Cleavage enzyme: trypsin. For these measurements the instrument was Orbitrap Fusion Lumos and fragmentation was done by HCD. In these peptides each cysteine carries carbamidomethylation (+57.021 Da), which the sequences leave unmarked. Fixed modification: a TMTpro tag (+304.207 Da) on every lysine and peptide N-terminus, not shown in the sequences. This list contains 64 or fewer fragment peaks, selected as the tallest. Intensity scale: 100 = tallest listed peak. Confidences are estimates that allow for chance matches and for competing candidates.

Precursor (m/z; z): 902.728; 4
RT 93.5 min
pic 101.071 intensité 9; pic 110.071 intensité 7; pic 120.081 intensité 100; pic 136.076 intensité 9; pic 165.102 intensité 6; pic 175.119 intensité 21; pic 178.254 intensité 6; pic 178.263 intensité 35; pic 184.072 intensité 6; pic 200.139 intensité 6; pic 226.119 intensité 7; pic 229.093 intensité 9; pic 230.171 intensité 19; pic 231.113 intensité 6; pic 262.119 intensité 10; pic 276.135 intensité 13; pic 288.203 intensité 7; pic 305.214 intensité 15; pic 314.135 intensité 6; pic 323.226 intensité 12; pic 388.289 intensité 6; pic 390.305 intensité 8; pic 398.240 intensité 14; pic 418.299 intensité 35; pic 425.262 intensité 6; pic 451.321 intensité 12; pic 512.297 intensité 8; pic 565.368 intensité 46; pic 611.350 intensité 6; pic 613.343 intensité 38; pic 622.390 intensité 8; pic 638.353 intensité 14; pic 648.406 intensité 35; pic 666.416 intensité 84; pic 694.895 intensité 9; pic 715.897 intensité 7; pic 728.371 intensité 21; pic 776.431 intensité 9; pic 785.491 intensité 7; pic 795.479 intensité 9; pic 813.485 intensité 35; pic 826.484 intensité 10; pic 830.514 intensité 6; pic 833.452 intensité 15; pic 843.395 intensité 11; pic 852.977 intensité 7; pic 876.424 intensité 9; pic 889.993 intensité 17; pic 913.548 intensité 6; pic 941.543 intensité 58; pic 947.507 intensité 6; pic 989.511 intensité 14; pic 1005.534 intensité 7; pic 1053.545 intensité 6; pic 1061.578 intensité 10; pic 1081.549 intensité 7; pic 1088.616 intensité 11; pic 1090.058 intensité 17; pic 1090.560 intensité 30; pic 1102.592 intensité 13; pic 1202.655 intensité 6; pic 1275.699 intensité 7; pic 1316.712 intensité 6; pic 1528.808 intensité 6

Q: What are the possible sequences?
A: LFTFQFNNLGNNDINYIKDDTSHIR
ID confidence: 0.99

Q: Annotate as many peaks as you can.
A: imm. Q = 101.071; imm. H = 110.071; imm. F = 120.081; imm. Y = 136.076; y1 = 175.119; internal NN = 229.093; internal FN = 262.119; internal FQ = 276.135; y2 = 288.203; tag ion = 305.214; a1 = 390.305; b1 = 418.299; y3 = 425.262; y4 = 512.297; b2 = 565.368; y5 = 613.343; y8²⁺ = 638.353; b3-H2O = 648.406; b3 = 666.416; y9²⁺ = 694.895; y6 = 728.371; y10²⁺ = 776.431; a4 = 785.491; b4-H2O = 795.479; b4 = 813.485; y11²⁺ = 833.452; y7 = 843.395; y12²⁺ = 889.993; a5 = 913.548; b5 = 941.543; y13²⁺ = 947.507; y16-NH3²⁺ = 1081.549; b6 = 1088.616; y16²⁺ = 1090.058; y16²⁺ isotope = 1090.560; b7 = 1202.655; y8 = 1275.699

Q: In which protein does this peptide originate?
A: Ubiquitin carboxyl-terminal hydrolase 15 (Usp15, Q8R5H1), residues 711 to 735.

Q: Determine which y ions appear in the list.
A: y1, y2, y3, y4, y5, y6, y7, y8, y9, y10, y11, y12, y13 and y16.

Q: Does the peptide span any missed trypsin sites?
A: Missed cleavages: 1; C-terminal to K18.